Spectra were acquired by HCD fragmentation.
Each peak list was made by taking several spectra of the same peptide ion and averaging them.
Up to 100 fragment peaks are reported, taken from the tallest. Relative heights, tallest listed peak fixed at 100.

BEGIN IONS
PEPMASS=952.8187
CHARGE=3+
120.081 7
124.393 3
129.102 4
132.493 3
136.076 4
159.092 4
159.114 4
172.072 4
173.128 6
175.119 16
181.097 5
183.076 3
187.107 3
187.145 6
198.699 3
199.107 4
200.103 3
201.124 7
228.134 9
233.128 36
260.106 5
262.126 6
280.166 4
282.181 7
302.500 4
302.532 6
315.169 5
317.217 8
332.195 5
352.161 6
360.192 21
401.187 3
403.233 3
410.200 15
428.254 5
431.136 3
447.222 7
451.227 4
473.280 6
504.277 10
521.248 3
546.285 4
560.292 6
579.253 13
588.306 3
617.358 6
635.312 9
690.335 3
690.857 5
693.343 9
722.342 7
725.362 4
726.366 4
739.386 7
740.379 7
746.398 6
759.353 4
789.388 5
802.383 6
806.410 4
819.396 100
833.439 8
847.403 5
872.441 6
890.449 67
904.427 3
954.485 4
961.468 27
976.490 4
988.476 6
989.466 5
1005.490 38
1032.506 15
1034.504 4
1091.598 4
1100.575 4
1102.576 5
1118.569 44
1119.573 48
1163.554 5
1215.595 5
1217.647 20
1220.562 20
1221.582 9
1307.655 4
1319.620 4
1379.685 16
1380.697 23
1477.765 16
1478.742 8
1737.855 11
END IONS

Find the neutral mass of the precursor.
2855.434 Da; that is (m/z − 1.00728) times 3.

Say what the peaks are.
y1 +R 175.12
y3 +LD 403.23
y4 +T 504.28
y5 +L 617.36
y6 +E 746.40
y7 +S 833.44
y8 +G 890.45
y9 +D 1005.49
y10 +I 1118.57
y11 +V 1217.65
y12 +Y 1380.70
y12^2 690.86
y13 +P 1477.77
y13^2 739.39
y15 +PY 1737.86
b2 +IS 201.12
b4 +VQ 428.25
b7 +PSQ 740.38
b10 +HEI 1119.57
b10^2 560.29
b12 +PY 1379.69
b12^2 690.34
y8-H2O 872.44
y10-H2O 1100.58
y23-H2O^2 1319.62
b3-H2O 282.18
b9-H2O 988.48
b9-NH3 989.47
b10-NH3 1102.58
a2 173.13
a10 1091.60
internal SV-CO 159.11
internal SV 187.11
internal VQ 228.13
internal SVQ 315.17
internal PYV 360.19
internal PYVI 473.28
internal PSQHE 579.25
internal PYVID 588.31
Imm-Y 136.08

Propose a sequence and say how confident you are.
ISVQPSQHEIPYPYVIDGSELTLDR
Confidence: 99%